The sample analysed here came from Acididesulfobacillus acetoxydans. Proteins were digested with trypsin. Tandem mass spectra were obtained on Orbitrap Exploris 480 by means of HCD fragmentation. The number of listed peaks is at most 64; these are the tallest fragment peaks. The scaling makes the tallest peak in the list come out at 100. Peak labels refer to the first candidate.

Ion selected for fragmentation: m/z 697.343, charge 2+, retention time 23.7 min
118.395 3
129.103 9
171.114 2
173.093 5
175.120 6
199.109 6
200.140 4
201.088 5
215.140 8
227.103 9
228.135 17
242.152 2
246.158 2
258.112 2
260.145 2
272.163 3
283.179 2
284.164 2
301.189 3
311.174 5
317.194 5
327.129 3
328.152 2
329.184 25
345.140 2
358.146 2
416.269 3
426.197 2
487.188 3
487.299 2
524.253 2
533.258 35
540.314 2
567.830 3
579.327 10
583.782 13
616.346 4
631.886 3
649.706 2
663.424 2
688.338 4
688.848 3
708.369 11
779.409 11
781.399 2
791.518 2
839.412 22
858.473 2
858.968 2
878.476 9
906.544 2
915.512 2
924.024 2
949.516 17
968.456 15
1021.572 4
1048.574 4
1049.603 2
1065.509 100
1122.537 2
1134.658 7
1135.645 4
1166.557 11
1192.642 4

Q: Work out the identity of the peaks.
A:
175.120: y1+
246.158: y2+
317.194: y3+
579.327: y5+
708.369: y6+
839.412: y7+
968.456: y8+
1065.509: y9+
533.258: y9++
1166.557: y10+
583.782: y10++
228.135: b3+
329.184: b4+
524.253: y9-H2O++
311.174: b4-H2O+
200.140: a3+
301.189: a4+
688.338: parent-H2O++
171.114: internal GI
199.109: internal TP
215.140: internal IT
227.103: internal PE
242.152: internal VAA
272.163: internal GIT
328.152: internal TPE
358.146: internal PEM
487.188: internal PEME

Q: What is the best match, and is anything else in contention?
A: GGITPEMEYVAAR
Confidence: 0.99
Other contenders: n/a
Probable second peptide in the scan: AEGSVAVYEQALR, charge 2, m/z 696.86; its peaks: b2+ 201.088, b3+ 258.112, b4+ 345.140, y4+ 487.299, y5+ 616.346, y6+ 779.409, y7+ 878.476, y8+ 949.516, y11+ 1192.642